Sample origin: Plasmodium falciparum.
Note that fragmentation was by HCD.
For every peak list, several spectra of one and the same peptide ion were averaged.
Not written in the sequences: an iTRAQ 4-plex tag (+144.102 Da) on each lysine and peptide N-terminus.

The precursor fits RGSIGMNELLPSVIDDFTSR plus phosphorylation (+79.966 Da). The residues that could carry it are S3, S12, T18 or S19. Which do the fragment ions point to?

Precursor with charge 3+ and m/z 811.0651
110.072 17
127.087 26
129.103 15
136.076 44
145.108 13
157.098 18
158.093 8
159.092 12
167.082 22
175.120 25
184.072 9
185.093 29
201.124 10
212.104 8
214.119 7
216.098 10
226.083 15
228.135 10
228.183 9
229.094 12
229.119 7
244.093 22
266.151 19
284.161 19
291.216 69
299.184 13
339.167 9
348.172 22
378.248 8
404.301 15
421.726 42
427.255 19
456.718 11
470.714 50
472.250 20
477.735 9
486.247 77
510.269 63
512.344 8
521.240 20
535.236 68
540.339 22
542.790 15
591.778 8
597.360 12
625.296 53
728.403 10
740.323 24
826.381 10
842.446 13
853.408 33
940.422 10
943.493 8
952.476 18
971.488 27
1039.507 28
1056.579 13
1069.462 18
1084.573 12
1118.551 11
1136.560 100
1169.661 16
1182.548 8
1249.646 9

Putting the modification on S3 matches b7++ at 470.714, b8++ at 535.236 and y10+ at 1136.560; putting it on S12 does not. Evidence: y4+ at 510.269, b8++ at 535.236 and y10+ at 1136.560. Fits S3. Does not fit T18. y4+ at 510.269, b8++ at 535.236 and y10+ at 1136.560 can be explained by S3 but not by S19. S3 is the site: RGS(ph)IGMNELLPSVIDDFTSR.

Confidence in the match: secure, 99%
Peak assignments: 145.108 (cleaved tag); 157.098 (int PS-CO); 158.093 (y1-NH3+); 167.082 (int PS-H2O); 175.120 (y1+); 185.093 (int PS); 201.124 (int ID-CO); 216.098 (int NE-CO); 226.083 (int NE-H2O); 229.119 (int ID); 244.093 (int NE); 266.151 (int PSV-H2O); 284.161 (int PSV); 299.184 (b5-H3PO4++); 339.167 (b5-H2O++); 348.172 (b5++); 421.726 (b7-H3PO4++); 427.255 (b3-H3PO4+); 470.714 (b7++); 486.247 (b8-H3PO4++); 510.269 (y4+); 535.236 (b8++); 540.339 (b4-H3PO4+); 542.790 (b9-H3PO4++); 591.778 (b9++); 597.360 (b5-H3PO4+); 625.296 (y5+); 728.403 (b6-H3PO4+); 740.323 (y6+); 826.381 (b6+); 842.446 (b7-H3PO4+); 853.408 (y7+); 940.422 (b7+); 952.476 (y8+); 971.488 (b8-H3PO4+); 1039.507 (y9+); 1069.462 (b8+); 1084.573 (b9-H3PO4+); 1118.551 (y10-H2O+); 1136.560 (y10+); 1182.548 (b9+); 1249.646 (y11+)